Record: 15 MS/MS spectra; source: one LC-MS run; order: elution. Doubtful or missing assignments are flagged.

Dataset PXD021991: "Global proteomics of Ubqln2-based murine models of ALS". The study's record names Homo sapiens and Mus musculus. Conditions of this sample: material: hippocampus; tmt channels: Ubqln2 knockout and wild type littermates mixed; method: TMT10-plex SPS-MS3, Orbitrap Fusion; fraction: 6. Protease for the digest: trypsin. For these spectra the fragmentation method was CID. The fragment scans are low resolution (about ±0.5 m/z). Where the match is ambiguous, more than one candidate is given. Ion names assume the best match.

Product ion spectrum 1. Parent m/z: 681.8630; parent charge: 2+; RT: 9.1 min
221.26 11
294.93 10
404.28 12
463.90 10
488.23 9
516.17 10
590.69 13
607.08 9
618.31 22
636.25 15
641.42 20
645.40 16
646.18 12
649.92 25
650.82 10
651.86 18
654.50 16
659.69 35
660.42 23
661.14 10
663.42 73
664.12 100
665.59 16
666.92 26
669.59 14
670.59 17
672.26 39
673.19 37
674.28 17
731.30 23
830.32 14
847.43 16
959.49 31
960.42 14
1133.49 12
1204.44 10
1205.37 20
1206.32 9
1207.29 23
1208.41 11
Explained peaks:
m/z 404.28: y(3)
m/z 847.43: y(8)
m/z 516.17: b(3)
m/z 731.30: b(6)
m/z 830.32: b(7)
m/z 959.49: b(8)
m/z 488.23: a(3) or y(9)++
m/z 960.42: b(8) 13C
Candidate: [+229.1629]-GTQTGGVEQTR 99%

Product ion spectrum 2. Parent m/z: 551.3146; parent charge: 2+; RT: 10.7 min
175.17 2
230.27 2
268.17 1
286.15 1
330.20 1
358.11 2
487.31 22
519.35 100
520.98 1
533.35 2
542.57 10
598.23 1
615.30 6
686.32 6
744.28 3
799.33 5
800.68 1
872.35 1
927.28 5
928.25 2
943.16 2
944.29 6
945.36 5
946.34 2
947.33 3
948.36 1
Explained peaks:
m/z 175.17: y(1)
m/z 744.28: y(6)
m/z 686.32: b(4)
m/z 799.33: b(5)
m/z 927.28: b(6)
m/z 487.31: b(2) or y(4)
m/z 542.57: prec-H2O++
m/z 928.25: b(6) 13C
Candidate: [+229.1629]-QEQALQR 99%

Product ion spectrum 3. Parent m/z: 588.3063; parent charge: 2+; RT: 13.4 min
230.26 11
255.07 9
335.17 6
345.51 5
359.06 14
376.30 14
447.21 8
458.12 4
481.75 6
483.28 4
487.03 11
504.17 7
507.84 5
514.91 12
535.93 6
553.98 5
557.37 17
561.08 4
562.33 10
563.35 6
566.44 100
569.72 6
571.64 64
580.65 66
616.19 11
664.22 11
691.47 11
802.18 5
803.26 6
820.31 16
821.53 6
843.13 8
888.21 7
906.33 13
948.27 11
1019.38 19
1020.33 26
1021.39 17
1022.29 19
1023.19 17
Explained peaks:
m/z 504.17: y(4)
m/z 345.51: y(6)++
m/z 255.07: y(2)-NH3
m/z 487.03: b(2) or y(4)-NH3
Candidate: [+229.1629]-QEANTMPR 90%

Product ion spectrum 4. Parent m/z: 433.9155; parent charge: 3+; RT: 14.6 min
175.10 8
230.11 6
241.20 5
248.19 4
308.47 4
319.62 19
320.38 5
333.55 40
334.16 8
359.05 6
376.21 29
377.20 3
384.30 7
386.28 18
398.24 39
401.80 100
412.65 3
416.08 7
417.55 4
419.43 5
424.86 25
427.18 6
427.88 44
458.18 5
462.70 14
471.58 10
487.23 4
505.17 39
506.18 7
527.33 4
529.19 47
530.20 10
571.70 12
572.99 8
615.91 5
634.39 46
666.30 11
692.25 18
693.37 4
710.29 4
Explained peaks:
m/z 376.21: y(1)
m/z 505.17: y(2)
m/z 634.39: y(3)
m/z 386.28: y(4)++
m/z 471.58: y(6)++
m/z 359.05: b(1)
m/z 458.18: b(2)
m/z 529.19: b(3)
m/z 666.30: b(4)
m/z 333.55: b(4)++
m/z 398.24: b(5)++
m/z 487.23: y(2)-H2O
m/z 412.65: y(5)-H2O++
m/z 427.88: prec-H2O+++
m/z 506.18: y(2) 13C
m/z 530.20: b(3) 13C
Candidate: [+229.1629]-EVAHEEK[+229.1629] 99%

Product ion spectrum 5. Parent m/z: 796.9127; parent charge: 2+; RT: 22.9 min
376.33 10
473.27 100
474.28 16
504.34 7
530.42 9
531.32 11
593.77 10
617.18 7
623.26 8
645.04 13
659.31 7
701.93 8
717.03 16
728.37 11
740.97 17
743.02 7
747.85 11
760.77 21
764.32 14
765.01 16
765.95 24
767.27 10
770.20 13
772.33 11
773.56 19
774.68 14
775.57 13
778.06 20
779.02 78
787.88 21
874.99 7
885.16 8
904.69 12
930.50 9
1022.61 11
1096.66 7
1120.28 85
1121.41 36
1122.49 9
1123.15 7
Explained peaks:
m/z 376.33: y(1)
m/z 473.27: y(2)
m/z 530.42: b(3)
m/z 645.04: b(4)
m/z 1120.28: b(9)
m/z 617.18: a(4)
m/z 787.88: prec-H2O++
m/z 474.28: y(2) 13C
m/z 1121.41: b(9) 13C
Candidate: [+229.1629]-SVNDEGSSDPK[+229.1629] 95%

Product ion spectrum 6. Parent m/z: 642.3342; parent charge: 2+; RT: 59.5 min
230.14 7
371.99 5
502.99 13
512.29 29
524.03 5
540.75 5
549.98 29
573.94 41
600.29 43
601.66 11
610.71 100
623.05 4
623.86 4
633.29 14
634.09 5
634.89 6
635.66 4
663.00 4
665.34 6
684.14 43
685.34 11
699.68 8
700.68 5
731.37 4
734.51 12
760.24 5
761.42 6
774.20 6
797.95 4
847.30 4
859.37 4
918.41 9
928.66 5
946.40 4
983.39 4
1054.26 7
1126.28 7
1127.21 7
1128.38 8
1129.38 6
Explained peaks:
m/z 684.14: y(5)
m/z 983.39: y(8)
m/z 600.29: b(4)
m/z 731.37: b(5)
m/z 859.37: b(6)
m/z 946.40: b(7)
m/z 928.66: b(7)-H2O
m/z 918.41: a(7)
m/z 633.29: prec-H2O++
m/z 685.34: y(5) 13C
Candidate: [+229.1629]-AALDMQSYR 99%

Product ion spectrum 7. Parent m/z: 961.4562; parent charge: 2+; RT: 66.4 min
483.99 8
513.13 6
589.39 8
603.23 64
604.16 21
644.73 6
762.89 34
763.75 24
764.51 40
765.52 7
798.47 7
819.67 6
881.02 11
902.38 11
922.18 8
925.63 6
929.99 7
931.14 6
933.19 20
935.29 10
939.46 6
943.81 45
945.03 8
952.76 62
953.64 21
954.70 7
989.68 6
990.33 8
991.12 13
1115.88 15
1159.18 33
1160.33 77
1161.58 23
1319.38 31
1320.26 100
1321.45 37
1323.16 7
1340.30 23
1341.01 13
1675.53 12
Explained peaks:
m/z 603.23: y(5)
m/z 762.89: y(6)
m/z 933.19: y(8)
m/z 1159.18: b(10)
m/z 1319.38: b(11)
m/z 483.99: b(3)-NH3
m/z 604.16: y(5) 13C
Candidate: [+229.1629]-GTLSSGQEGLC[+57.0215]PEEQT 60%

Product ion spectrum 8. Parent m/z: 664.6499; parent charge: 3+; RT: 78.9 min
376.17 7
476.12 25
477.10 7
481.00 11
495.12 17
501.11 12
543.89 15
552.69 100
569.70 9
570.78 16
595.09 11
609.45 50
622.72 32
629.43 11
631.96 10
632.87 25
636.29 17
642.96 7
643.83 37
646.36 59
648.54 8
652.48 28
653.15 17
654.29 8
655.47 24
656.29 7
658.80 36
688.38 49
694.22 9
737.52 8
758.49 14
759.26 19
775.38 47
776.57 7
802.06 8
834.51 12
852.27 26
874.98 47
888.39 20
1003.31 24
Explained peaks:
m/z 476.12: y(4)
m/z 688.38: y(6)
m/z 775.38: y(7)
m/z 888.39: y(8)
m/z 1003.31: y(9)
m/z 570.78: y(10)++
m/z 852.27: b(5)
m/z 495.12: b(6)++
m/z 552.69: b(7)++
m/z 609.45: b(8)++
m/z 653.15: b(9)++
m/z 759.26: b(11)++
m/z 543.89: b(7)-H2O++
m/z 643.83: b(9)-H2O++
m/z 658.80: prec-H2O+++
m/z 477.10: y(4) 13C
m/z 776.57: y(7) 13C
Candidate: [+229.1629]-EFC[+57.0215]ADHDISPDTSLR 99%

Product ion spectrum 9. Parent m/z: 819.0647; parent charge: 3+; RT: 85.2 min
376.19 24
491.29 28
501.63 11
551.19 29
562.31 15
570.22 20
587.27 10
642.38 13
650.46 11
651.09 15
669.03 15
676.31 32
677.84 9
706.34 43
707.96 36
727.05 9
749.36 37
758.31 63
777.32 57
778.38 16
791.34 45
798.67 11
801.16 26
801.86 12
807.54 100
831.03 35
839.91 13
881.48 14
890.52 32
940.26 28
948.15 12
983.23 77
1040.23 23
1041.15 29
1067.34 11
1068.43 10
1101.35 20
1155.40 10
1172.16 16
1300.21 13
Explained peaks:
m/z 376.19: y(1)
m/z 491.29: y(2)
m/z 562.31: y(3)
m/z 676.31: y(4)
m/z 777.32: y(5)
m/z 940.26: y(6)
m/z 1155.40: y(8)
m/z 642.38: y(9)++
m/z 677.84: y(10)++
m/z 501.63: b(6)++
m/z 1101.35: b(7)
m/z 551.19: b(7)++
m/z 587.27: b(8)++
m/z 651.09: b(9)++
m/z 707.96: b(10)++
m/z 758.31: b(11)++
m/z 839.91: b(12)++
m/z 890.52: b(13)++
m/z 983.23: b(15)++
m/z 1040.23: b(16)++
m/z 749.36: b(11)-H2O++
m/z 831.03: b(12)-H2O++
m/z 881.48: b(13)-H2O++
m/z 778.38: y(5) 13C
Candidate: [+229.1629]-HDDFEEVAQNTYTNADK[+229.1629] 99%

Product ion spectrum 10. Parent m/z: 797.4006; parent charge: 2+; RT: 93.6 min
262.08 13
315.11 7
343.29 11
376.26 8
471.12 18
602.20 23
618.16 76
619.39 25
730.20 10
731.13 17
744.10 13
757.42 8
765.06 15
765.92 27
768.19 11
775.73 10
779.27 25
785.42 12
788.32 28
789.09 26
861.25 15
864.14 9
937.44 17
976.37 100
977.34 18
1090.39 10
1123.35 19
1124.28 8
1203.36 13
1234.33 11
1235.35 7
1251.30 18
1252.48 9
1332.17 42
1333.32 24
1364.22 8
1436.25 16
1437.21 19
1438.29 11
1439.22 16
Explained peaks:
m/z 262.08: y(2)
m/z 618.16: y(5)
m/z 864.14: y(7)
m/z 1123.35: y(9)
m/z 1251.30: y(10)
m/z 343.29: b(1)
m/z 471.12: b(2)
m/z 602.20: b(3)
m/z 730.20: b(4)
m/z 861.25: b(5)
m/z 976.37: b(6)
m/z 1090.39: b(7)
m/z 1203.36: b(8)
m/z 1234.33: y(10)-NH3
m/z 315.11: a(1)
m/z 788.32: prec-H2O++
m/z 977.34: b(6) 13C
m/z 1124.28: y(9) 13C
m/z 1235.35: y(10)-NH3 13C
m/z 1252.48: y(10) 13C
Candidate: [+229.1629]-LQMQMDNLESR 99%

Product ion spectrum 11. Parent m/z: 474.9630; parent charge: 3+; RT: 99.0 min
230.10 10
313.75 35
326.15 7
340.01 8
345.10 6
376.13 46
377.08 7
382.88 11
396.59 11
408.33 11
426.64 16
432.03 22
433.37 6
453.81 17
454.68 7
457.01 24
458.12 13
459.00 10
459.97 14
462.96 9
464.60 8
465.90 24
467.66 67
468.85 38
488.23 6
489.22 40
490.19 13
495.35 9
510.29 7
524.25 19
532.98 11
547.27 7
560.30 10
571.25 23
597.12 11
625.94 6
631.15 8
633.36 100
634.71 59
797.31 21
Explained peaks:
m/z 376.13: y(1)
m/z 489.22: y(2)
m/z 313.75: y(3)++
m/z 426.64: y(5)++
m/z 345.10: b(1)
m/z 571.25: b(3)
m/z 797.31: b(5)
m/z 467.66: b(6)++
m/z 524.25: b(7)++
m/z 377.08: y(1) 13C
m/z 490.19: y(2) 13C
Candidate: [+229.1629]-DLLPEHLK[+229.1629] 99%

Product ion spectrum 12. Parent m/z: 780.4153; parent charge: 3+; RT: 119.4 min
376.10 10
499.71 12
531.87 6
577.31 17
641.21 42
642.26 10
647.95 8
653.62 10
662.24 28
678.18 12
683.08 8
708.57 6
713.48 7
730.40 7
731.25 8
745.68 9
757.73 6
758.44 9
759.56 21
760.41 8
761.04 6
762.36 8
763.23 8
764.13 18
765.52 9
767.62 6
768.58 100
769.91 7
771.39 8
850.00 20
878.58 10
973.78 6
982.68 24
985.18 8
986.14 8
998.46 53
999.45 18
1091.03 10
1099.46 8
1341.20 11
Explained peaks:
m/z 713.48: y(7)
m/z 998.46: y(10)
m/z 499.71: y(10)++
m/z 1099.46: y(11)
m/z 678.18: y(14)++
m/z 850.00: y(17)++
m/z 641.21: b(5)
m/z 577.31: b(10)++
m/z 662.24: b(12)-H2O++
m/z 642.26: b(5) 13C
m/z 999.45: y(10) 13C
Candidate: [+229.1629]-GGPSLPC[+57.0215]SPASTPTSPSALGIR 60%

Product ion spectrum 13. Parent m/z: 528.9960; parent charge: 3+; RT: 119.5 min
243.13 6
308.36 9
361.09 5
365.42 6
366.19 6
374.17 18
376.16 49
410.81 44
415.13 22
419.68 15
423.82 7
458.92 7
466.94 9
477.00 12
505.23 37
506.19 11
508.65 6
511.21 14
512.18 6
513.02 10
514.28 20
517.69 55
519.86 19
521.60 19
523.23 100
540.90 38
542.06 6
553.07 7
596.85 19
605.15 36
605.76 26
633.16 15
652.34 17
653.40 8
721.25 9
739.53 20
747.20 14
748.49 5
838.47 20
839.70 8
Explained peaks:
m/z 376.16: y(1)
m/z 505.23: y(2)
m/z 633.16: y(3)
m/z 747.20: y(4)
m/z 374.17: y(4)++
m/z 423.82: y(5)++
m/z 652.34: b(4)
m/z 739.53: b(5)
m/z 838.47: b(6)
m/z 419.68: b(6)++
m/z 477.00: b(7)++
m/z 540.90: b(8)++
m/z 605.15: b(9)++
m/z 361.09: b(5)-H2O++
m/z 410.81: b(6)-H2O++
m/z 523.23: prec-H2O+++
m/z 506.19: y(2) 13C
m/z 653.40: b(4) 13C
Candidate: [+229.1629]-LPLVSVNQEK[+229.1629] 99%

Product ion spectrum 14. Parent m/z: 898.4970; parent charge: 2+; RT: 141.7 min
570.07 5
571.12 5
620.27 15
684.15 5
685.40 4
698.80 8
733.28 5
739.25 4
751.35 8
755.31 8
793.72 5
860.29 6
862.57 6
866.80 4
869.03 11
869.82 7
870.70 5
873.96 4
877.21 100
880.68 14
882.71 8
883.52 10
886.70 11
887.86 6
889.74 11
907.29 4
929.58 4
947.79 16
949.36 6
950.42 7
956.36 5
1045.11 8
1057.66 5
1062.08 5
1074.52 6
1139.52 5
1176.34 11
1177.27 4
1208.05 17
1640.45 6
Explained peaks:
m/z 620.27: y(3)
m/z 751.35: y(4)
m/z 1074.52: y(7)
m/z 1176.34: b(9)
m/z 733.28: y(4)-H2O
m/z 1057.66: y(7)-NH3
m/z 1177.27: b(9) 13C
Candidate: [+229.1629]-SASC[+57.0215]SPIIMPFK[+229.1629] 90%

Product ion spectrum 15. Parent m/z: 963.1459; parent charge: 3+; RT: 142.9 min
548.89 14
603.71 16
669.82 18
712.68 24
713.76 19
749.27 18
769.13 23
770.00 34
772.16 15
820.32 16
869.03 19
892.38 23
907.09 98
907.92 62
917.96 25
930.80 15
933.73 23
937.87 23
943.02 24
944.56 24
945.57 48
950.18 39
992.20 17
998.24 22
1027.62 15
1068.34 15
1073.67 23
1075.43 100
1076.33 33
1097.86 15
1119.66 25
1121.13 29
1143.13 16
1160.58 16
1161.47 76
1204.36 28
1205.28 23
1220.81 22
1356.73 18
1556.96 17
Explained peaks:
m/z 749.27: y(7)
m/z 820.32: y(8)
m/z 1075.43: y(11)
m/z 1204.36: y(12)
m/z 1068.34: b(7)
m/z 907.09: b(14)++
m/z 1220.81: b(21)++
m/z 1161.47: b(20)-H2O++
m/z 1076.33: y(11) 13C
m/z 1205.28: y(12) 13C
Candidate: [+229.1629]-SQM[+15.9949]EFSISSLSIQEPSAATVTSDAR 90%